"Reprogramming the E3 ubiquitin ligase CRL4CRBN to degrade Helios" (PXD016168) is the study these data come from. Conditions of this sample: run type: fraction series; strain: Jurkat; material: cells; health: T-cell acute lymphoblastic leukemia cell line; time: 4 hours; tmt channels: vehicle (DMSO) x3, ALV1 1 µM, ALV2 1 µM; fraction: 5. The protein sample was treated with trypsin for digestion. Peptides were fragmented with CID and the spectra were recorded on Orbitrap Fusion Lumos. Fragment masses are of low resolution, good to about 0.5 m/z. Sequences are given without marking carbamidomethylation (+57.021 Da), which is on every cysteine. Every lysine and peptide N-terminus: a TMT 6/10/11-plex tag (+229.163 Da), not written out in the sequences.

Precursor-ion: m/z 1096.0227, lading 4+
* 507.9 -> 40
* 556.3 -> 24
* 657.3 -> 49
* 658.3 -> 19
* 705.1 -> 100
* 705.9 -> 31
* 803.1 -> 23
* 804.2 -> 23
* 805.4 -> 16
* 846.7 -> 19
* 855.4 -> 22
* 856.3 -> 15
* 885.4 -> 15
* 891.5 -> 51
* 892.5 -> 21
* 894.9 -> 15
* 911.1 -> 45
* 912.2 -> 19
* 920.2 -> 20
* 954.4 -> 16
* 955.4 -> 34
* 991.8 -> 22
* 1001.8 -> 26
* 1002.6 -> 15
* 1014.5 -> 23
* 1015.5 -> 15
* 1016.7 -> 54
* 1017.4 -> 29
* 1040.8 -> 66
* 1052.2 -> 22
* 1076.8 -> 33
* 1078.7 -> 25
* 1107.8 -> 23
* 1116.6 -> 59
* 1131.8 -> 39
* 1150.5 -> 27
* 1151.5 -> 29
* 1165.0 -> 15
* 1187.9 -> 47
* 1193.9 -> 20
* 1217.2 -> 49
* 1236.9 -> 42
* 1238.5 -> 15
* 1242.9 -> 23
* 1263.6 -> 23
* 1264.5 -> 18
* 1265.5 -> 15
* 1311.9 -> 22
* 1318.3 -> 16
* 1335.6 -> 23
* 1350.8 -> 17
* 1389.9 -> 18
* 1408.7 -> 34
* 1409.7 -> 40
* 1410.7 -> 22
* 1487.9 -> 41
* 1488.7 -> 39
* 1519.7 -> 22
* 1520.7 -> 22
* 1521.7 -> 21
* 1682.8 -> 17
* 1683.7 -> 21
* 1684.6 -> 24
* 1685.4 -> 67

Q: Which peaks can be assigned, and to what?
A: 507.9 -> b7^2, 556.3 -> b8^2, 657.3 -> y5, 658.3 -> y5 M+1, 705.1 -> b11^2, 803.1 -> b13^2, 846.7 -> b14^2, 885.4 -> b6, 891.5 -> y7, 892.5 -> y7 M+1, 920.2 -> b15^2, 1001.8 -> b16^2, 1014.5 -> b7, 1015.5 -> b7 M+1, 1016.7 -> b25^3, 1052.2 -> b17^2, 1150.5 -> y9, 1165.0 -> b19^2, 1238.5 -> b20^2 or y32^3, 1263.6 -> y10, 1264.5 -> y10 M+1, 1408.7 -> b11, 1519.7 -> y13, 1520.7 -> y13 M+1, 1682.8 -> y14, 1684.6 -> y29^2

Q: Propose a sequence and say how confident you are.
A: ERPGSEEPPAEPVSFYTQPFSHYGQALCVSFPQPCR (99%)

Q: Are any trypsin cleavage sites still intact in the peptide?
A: Zero.

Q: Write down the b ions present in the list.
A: b6, b7, b8, b11, b13, b14, b15, b16, b17, b19 and b25.